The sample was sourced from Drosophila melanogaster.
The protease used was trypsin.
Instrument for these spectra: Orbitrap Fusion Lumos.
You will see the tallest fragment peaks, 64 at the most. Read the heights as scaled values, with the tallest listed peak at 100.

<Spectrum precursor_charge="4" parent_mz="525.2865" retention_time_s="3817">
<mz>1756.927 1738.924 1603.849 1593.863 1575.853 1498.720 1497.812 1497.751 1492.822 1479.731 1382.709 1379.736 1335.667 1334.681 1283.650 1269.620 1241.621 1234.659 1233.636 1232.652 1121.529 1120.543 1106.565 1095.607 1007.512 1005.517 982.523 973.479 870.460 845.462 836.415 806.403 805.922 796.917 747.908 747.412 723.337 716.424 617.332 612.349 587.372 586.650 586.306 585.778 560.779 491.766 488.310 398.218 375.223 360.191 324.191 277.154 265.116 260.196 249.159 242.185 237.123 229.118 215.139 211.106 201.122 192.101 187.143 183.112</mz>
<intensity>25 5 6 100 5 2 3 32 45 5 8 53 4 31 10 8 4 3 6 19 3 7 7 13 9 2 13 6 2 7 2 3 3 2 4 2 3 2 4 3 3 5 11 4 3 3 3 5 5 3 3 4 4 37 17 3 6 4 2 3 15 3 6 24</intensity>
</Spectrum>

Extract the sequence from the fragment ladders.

The 4+ precursor ion, m/z 525.2865, has neutral mass 2097.117 Da.

Stepping through the y ions from the C-terminus, beginning from water plus a proton (19.018):
y2 260.196: +241.178 = a gap, perhaps K + L/I
y3 375.223: +115.027 = D
y4 488.310: +113.087 = L/I
y5 587.372: +99.062 = V
y6 716.424: +129.052 = E
y7 845.462: +129.038 = E
y8 982.523: +137.061 = H
y9 1095.607: +113.084 = L/I
y10 1232.652: +137.045 = H
y11 1379.736: +147.084 = F
y12 1492.822: +113.086 = L/I
y13 1593.863: +101.041 = T
y14 1756.927: +163.064 = Y
Last y ion to MH+: 341.20 = an open gap

b series, reading in from the N-terminus, initial value a proton (1.007):
b2 229.118: +228.111 = a gap, perhaps D + L/I, or E + V, or M + P
b(n) 1382.709: +1153.591 = an open gap

Joining the ladders at b 229.118 and y 1756.927: 113.09 = L/I

Reading, N- to C-terminus: {228.111}LYTLFHLHEEVLD{241.178} (unresolved stretches are given as masses). I and L are not distinguished.

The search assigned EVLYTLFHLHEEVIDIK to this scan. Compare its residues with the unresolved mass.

228.111 = EV (calculated 228.111)
241.178 = IK (calculated 241.179)
Whole peptide: calculated 2097.115 Da, measured 2097.117.

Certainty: 0.99
Assignments: y2 = 260.196, y3 = 375.223, y4 = 488.310, y5 = 587.372, y6 = 716.424, y7 = 845.462, y8 = 982.523, y8++ = 491.766, y9 = 1095.607, y10 = 1232.652, y11 = 1379.736, y12 = 1492.822, y13 = 1593.863, y14 = 1756.927, y14+++ = 586.306, b2 = 229.118, b11 = 1382.709, b13++ = 805.922, y2-H2O = 242.185, y13-H2O = 1575.853, y14-H2O = 1738.924, y14-NH3++ = 870.460, b2-H2O = 211.106, b3-H2O = 324.191, b13-H2O++ = 796.917, a2 = 201.122, internal TL-CO = 187.143, internal TL = 215.139, internal YT-CO = 237.123, internal LY-CO = 249.159, internal YT = 265.116, internal LY = 277.154, internal LFH = 398.218